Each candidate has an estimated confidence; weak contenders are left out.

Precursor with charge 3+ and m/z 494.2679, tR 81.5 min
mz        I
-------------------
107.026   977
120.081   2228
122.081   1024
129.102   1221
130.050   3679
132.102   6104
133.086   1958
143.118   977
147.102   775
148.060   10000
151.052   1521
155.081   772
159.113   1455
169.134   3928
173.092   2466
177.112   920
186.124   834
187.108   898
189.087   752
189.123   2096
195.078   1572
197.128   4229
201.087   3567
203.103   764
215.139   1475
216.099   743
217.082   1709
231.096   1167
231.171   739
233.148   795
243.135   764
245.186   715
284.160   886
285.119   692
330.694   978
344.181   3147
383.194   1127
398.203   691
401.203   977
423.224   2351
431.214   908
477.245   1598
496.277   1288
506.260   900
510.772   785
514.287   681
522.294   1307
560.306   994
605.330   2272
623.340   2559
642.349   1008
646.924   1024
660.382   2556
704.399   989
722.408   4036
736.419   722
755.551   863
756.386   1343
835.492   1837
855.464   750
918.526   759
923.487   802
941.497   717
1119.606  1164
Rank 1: VPPEVTVLTNSPVE
Confidence: 0.99
Other possibilities: none in contention
Chemical formula: C66H109N15O23
Monoisotopic mass: 1479.7821 Da
Cleavages seen: 9 of 13
Protein: HLA class II histocompatibility antigen, DR alpha chain (HLA-DRA, P01903)
Position in protein: 110-123
Species: Homo sapiens
Residues the ladder does not order: V1-P2, P3-E4, T9-N10, P12-V13
Explained peaks: y1-H2O = 130.050; y1 = 148.060; a2 = 169.134; b2 = 197.128; int LT = 215.139; int TN = 216.099; int SPV = 284.160; y3 = 344.181; int NSPV = 398.203; b4 = 423.224; y4 = 431.214; b5 = 522.294; b6-H2O = 605.330; b6 = 623.340; b7-H2O = 704.399; b7 = 722.408; b8 = 835.492; b9-H2O = 918.526; y9-H2O = 941.497; b11-H2O = 1119.606

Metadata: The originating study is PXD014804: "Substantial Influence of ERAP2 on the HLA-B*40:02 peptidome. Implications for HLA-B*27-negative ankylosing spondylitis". The sample was taken from Homo sapiens. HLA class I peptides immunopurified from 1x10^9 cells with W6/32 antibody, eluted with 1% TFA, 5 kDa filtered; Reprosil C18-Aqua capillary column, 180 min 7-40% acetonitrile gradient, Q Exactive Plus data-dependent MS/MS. Conditions of this sample: strain: HMy2.C1R transfected with HLA-B*40:02; material: B lymphoblastoid cells; extract: HLA class I-bound peptides (W6/32 immunoaffinity, acid elution). No protease digestion was performed before the peptides were measured. The experiment used HCD for fragmentation.